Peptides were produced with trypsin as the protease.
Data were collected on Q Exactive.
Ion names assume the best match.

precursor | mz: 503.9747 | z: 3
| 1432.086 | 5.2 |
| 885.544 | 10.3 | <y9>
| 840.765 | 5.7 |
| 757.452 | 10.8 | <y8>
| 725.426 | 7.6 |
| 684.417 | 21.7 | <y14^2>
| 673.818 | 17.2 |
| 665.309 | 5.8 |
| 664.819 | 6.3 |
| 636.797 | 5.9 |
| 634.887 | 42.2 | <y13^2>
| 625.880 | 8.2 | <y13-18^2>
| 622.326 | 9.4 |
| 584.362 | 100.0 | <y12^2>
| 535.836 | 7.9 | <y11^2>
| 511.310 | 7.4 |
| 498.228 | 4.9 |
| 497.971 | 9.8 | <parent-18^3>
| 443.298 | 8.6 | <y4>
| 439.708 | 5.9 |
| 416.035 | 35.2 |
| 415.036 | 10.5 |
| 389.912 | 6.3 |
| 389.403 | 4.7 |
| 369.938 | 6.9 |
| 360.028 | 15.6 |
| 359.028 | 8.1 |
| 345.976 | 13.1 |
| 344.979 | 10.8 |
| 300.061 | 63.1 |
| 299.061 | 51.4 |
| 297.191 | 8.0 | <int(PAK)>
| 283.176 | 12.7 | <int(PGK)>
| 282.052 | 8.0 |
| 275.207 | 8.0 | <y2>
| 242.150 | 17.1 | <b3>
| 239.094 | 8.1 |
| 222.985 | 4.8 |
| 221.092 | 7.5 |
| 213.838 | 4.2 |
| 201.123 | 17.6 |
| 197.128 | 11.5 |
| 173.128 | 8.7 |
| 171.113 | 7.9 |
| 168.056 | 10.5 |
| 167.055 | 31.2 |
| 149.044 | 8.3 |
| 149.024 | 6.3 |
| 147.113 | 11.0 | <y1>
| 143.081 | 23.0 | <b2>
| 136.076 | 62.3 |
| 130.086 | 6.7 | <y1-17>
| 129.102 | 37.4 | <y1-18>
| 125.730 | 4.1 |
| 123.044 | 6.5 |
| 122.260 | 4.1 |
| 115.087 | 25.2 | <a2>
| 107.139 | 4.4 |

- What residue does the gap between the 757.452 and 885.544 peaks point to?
  With a residue mass of 128.095, lysine (K) matches the gap of 128.092.

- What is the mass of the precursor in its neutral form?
  Applying (m/z − 1.00728) × 3 yields 1508.902 Da.

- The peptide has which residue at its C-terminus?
  K = lysine.

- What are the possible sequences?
  AAVTPGKKAAATPAKK (0.99)

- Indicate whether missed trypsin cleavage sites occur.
  3, after K7, K8 and K15.

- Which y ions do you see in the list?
  y1, y2, y4, y8, y9, y11, y12, y13 and y14.

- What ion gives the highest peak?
  The peak at m/z 584.362 comes from y12^2, that is, the last 12 residues (PGKKAAATPAKK), charge 2+.

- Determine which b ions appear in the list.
  b2 and b3.